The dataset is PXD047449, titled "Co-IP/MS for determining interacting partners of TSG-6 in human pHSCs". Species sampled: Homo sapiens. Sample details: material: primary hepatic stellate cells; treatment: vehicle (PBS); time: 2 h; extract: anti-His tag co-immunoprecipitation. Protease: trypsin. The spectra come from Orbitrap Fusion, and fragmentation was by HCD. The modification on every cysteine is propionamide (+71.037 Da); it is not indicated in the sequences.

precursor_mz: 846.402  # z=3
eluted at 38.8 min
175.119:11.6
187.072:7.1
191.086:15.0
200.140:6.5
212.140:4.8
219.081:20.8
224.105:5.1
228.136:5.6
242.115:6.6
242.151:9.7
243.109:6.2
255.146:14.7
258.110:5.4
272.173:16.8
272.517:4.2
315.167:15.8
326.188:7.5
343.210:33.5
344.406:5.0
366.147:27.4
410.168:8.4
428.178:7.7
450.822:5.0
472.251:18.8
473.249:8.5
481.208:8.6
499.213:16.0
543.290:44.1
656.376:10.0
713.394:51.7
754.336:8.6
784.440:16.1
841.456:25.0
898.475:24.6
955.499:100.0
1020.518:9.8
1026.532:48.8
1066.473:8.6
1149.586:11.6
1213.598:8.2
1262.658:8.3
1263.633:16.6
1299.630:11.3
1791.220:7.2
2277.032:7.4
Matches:
- SMFLQM[Oxidation]GTTAGPSGEAGGGAGLAEAPR [confident, 99%]
Mods: oxidation on M6 | Calculated monoisotopic mass: 2536.1686 Da | Explained intensity: 79% | Bonds covered: 16 of 26 | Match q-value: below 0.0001 | From protein: Neurabin-2 (PPP1R9B, Q96SB3) | Position in protein: 59-85
Ions assigned:
- 175.119: y1
- 272.173: y2
- 343.210: y3
- 472.251: y4
- 543.290: y5
- 656.376: y6
- 713.394: y7
- 784.440: y8
- 841.456: y9
- 898.475: y10
- 955.499: y11
- 1026.532: y12
- 1299.630: y15
- 219.081: b2
- 366.147: b3
- 754.336: b6
- 255.146: y2-NH3
- 326.188: y3-NH3
- 1066.473: b10-H2O
- 191.086: a2
- 187.072: int. GE
- 224.105: int. GPS-H2O
- 242.115: int. GPS
- 242.151: int. LQ
- 243.109: int. AGGG
- 258.110: int. GEA
- 499.213: int. PSGEAG